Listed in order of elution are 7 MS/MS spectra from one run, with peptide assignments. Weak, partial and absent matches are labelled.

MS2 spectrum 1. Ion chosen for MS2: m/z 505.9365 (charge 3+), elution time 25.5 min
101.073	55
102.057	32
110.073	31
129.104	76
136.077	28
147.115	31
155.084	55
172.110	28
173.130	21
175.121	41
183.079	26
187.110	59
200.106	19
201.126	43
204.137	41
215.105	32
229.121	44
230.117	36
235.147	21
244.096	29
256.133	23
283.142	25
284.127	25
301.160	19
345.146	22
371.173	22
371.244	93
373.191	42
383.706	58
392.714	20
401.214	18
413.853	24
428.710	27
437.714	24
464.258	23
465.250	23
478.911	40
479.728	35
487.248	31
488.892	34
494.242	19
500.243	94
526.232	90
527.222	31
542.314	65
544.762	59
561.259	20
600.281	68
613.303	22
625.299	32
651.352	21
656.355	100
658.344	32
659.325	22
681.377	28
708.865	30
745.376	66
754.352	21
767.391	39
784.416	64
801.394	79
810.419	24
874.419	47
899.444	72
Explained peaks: E immonium (102.057), y1 (175.121), a2 (187.110), b2 (215.105), y4-NH3(2+) (230.117), b3-H2O (284.127), y8(2+) (465.250), y12(2+) (651.352), y13(2+) (708.865), y7 (801.394)
Best candidate: VS[+27.9949]SSVVKPNNEATR
Reliability: very weak

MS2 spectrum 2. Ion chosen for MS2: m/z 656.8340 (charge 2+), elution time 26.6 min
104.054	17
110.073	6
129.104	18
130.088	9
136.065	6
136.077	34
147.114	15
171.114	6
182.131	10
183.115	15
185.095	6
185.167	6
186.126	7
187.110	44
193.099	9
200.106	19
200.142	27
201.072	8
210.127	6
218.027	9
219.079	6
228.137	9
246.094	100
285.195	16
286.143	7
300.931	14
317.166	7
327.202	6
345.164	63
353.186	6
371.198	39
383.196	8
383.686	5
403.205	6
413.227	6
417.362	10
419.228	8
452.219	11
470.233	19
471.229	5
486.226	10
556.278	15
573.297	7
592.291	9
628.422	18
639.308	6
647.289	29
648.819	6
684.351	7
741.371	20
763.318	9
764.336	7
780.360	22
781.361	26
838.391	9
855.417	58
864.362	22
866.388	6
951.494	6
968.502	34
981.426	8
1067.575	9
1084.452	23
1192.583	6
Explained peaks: M immonium (104.054), H immonium (110.073), y1-H2O (129.104), y1-NH3 (130.088), y1 (147.114), b2 (246.094), a3 (317.166), b3 (345.164), y4 (419.228), y7 (684.351), y8 (741.371), y9-NH3 (838.391), y9 (855.417), y10 (968.502), y11 (1067.575)
Best candidate: MNVINGGAHSANK
Reliability: very strong
Mass error: +13.8 ppm
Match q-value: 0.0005
Specificity: one end was not made by the enzyme
Order taken from the database: M1-N2, G7-H9, S10-N12

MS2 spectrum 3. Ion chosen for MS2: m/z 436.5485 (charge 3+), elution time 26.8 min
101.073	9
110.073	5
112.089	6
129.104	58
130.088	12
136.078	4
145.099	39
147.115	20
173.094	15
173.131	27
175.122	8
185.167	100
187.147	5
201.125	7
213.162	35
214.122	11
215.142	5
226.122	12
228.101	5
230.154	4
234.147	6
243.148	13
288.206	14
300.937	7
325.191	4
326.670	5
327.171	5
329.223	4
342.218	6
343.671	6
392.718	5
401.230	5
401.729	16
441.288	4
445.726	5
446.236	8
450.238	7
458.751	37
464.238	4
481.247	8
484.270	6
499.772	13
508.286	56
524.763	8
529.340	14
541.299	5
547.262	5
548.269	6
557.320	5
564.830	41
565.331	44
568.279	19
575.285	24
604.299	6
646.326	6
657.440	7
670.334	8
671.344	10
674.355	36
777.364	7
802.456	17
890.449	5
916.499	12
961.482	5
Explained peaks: H immonium (110.073), y1-H2O (129.104), y1-NH3 (130.088), Y immonium (136.078), a2 (145.099), y1 (147.115), b2 (173.094), y2 (234.147), y7(2+) (445.726), y4-H2O (450.238), y8(2+) (481.247), y9(2+) (524.763), y10(2+) (568.279), y6 (777.364), y7 (890.449), y8 (961.482)
Best candidate: TASSAIDH[+57.0215]AYSK
Reliability: moderate
Lower-ranked matches: TASSAID[+57.0215]HAYSK [very weak]
The peaks do not settle the modification site.

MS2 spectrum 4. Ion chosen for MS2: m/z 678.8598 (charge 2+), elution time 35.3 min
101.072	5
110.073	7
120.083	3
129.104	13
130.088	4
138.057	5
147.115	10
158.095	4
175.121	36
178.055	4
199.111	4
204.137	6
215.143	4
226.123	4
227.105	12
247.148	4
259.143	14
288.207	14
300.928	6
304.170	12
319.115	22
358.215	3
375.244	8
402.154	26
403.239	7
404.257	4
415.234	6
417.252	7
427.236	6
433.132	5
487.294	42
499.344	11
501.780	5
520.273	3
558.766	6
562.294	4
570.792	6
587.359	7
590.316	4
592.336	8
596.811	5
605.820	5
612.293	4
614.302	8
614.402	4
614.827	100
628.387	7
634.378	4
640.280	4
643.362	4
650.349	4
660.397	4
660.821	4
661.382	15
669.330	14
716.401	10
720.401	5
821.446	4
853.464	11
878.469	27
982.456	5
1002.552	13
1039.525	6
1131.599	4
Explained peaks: a2 (101.072), y1-NH3 (158.095), y1 (175.121), b3 (226.123), y4 (499.344), y8(2+) (501.780), y10-H2O(2+) (605.820), y10(2+) (614.827), y5 (628.387), y11(2+) (650.349), y8 (1002.552), y9 (1131.599)
Best candidate: GAPEGW[+31.9898]VEPVKR
Reliability: strong
Mass error: +16.0 ppm
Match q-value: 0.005
Organism: Leuconostoc gelidum
Order taken from the database: G5-V7, P9-K11

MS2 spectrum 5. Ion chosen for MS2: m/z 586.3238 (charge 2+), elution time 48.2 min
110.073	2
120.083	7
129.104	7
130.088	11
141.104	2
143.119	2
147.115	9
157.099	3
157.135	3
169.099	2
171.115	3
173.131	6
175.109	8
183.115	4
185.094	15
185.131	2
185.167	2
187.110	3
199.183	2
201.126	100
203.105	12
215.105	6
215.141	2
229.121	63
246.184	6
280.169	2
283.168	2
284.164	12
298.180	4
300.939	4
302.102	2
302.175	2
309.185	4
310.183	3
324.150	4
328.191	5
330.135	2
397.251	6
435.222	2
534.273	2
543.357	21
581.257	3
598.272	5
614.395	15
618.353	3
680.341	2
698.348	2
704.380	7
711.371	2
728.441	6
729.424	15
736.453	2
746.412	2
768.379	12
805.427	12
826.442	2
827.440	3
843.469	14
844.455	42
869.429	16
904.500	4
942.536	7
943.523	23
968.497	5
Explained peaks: y1-H2O (129.104), y1-NH3 (130.088), internal-AP-CO (141.104), y1 (147.115), internal-PS-CO (157.099), internal-AP (169.099), internal-PS (185.094), internal-VD-CO (187.110), a2 (201.126), internal-VD (215.105), b2 (229.121), y2 (246.184), internal-PSI-H2O (280.169), internal-PSI (298.180), internal-DN[+0.9840]A (302.102), b3-H2O (310.183), b3 (328.191), internal-VDN[+0.9840] (330.135), internal-PSIV (397.251), y5 (543.357), y6 (614.395), y7 (729.424), y8-H2O (826.442), y8 (844.455), y9 (943.523)
Best candidate: DLVDN[+0.9840]APSIVK
Reliability: very strong
Mass error: +16.9 ppm
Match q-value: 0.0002
Order taken from the database: D1-L2, P7-I9

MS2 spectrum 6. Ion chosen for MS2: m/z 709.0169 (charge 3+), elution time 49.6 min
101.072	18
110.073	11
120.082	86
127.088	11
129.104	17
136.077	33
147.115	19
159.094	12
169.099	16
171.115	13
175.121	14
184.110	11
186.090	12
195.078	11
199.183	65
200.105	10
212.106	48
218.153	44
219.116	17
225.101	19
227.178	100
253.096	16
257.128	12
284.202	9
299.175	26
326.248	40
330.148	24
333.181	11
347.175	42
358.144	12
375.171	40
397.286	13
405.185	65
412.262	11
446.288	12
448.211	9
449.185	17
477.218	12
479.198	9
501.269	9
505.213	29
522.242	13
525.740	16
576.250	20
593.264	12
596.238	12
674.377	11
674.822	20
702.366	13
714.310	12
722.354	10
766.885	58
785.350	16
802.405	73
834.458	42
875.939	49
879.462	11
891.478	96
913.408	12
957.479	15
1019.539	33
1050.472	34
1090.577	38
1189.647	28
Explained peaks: Q immonium (101.072), H immonium (110.073), F immonium (120.082), a1 (127.088), y1-H2O (129.104), Y immonium (136.077), y1 (147.115), a2 (184.110), internal-AN (186.090), b2-NH3 (195.078), internal-QA (200.105), b2 (212.106), y2 (218.153), internal-FA (219.116), internal-ANA (257.128), internal-LAN (299.175), y3 (333.181), a3 (347.175), b3-NH3 (358.144), b3 (375.171), y4 (448.211), b4-NH3 (505.213), b4 (522.242), y9(2+) (525.740), b5-NH3 (576.250), y12(2+) (674.822), y6 (714.310), y14(2+) (766.885), y7 (785.350), y15(2+) (802.405), y16(2+) (875.939), y8 (913.408), y17(2+) (957.479), y9 (1050.472)
Best candidate: [+26.0157]-QGYFALANAIHQAHEDDAK
Reliability: strong
Mass error: +12.4 ppm
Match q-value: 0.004
Order taken from the database: Q1-G2, L6-A7, N8-I10, H14-E15

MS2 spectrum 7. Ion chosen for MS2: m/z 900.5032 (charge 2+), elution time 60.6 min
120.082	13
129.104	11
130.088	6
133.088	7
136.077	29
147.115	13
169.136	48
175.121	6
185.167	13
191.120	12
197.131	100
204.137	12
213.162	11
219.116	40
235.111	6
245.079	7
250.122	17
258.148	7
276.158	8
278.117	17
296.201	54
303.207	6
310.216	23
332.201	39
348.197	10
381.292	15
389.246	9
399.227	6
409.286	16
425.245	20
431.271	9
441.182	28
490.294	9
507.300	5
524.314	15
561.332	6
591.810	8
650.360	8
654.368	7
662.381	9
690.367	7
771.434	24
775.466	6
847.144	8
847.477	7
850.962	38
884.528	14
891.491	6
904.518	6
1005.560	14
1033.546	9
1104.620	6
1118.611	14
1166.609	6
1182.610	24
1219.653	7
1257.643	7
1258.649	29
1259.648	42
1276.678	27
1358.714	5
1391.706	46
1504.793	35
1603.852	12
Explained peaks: y1-H2O (129.104), y1-NH3 (130.088), y1 (147.115), a2 (169.136), internal-VI-CO (185.167), b2 (197.131), internal-VI (213.162), y2-H2O (258.148), y2 (276.158), b3 (296.201), internal-PVI (310.216), a4 (381.292), y3 (389.246), b4 (409.286), internal-PVID (425.245), y4 (490.294), b5 (524.314), y5 (561.332), y6 (662.381), y7 (775.466), y16(2+) (850.962), parent-H2O(2+) (891.491), y8 (904.518), y9 (1005.560), y10 (1104.620), y11 (1219.653), y12-NH3 (1259.648), y12 (1276.678), y13 (1391.706), y14 (1504.793), y15 (1603.852)
Best candidate: VPVIDGS[+27.9949]VTELTATLEK
Reliability: strong
Mass error: +19.7 ppm
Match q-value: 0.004
Order taken from the database: none

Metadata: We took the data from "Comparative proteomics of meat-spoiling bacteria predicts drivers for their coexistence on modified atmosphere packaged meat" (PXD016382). Sample conditions: material: bacterial cells; medium: meat simulation medium; time: exponential growth phase. The protease here was trypsin. Recorded with HCD fragmentation (instrument: Q Exactive HF-X).